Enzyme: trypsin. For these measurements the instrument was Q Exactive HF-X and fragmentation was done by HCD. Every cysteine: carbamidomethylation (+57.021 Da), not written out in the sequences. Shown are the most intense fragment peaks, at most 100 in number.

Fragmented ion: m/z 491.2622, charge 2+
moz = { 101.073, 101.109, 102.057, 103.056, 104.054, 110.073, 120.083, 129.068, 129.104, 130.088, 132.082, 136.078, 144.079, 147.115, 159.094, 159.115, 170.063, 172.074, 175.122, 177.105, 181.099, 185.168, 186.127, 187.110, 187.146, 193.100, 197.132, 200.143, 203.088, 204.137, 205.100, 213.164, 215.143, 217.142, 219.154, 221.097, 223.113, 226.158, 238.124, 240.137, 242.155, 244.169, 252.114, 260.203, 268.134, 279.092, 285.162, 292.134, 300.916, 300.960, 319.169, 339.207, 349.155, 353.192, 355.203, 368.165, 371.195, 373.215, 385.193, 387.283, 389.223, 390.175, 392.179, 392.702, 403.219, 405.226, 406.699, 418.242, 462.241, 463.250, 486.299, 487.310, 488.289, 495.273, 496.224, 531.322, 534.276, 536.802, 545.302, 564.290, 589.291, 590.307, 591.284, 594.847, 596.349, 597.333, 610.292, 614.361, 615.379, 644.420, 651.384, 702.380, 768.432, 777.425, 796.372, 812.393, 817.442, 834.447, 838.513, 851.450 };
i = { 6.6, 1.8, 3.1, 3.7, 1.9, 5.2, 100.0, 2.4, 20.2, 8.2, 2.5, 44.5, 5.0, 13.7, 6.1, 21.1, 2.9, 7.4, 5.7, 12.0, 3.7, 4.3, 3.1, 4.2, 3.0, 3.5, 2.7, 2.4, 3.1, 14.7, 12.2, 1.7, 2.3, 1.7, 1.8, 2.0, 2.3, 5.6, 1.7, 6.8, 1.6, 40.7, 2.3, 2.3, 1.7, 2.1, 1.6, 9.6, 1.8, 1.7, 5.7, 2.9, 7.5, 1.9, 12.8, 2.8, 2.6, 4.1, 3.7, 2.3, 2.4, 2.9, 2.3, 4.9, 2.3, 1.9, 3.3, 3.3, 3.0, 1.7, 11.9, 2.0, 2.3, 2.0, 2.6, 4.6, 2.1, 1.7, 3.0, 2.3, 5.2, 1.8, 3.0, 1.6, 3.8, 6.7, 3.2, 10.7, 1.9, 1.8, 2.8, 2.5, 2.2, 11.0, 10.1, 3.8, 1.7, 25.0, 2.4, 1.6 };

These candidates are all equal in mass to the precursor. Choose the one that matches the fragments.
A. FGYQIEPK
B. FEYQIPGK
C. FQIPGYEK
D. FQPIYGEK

Candidate A. Matched b and y ions by option: 10 for A, 3 for B, 3 for C and 2 for D.

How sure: secure, 99%
Assigned peaks: 101.073 = Q immonium | 101.109 = K immonium | 102.057 = E immonium | 120.083 = F immonium | 129.104 = y1-H2O | 130.088 = y1-NH3 | 136.078 = Y immonium | 147.115 = y1 | 177.105 = a2 | 193.100 = int GY-CO | 205.100 = b2 | 221.097 = int GY | 226.158 = y2-H2O | 242.155 = int QI | 244.169 = y2 | 292.134 = int YQ | 349.155 = int GYQ | 355.203 = y3-H2O | 368.165 = b3 | 371.195 = int QIE | 373.215 = y3 | 462.241 = int GYQI | 486.299 = y4 | 496.224 = b4 | 596.349 = y5-H2O | 597.333 = y5-NH3 | 614.361 = y5 | 777.425 = y6 | 834.447 = y7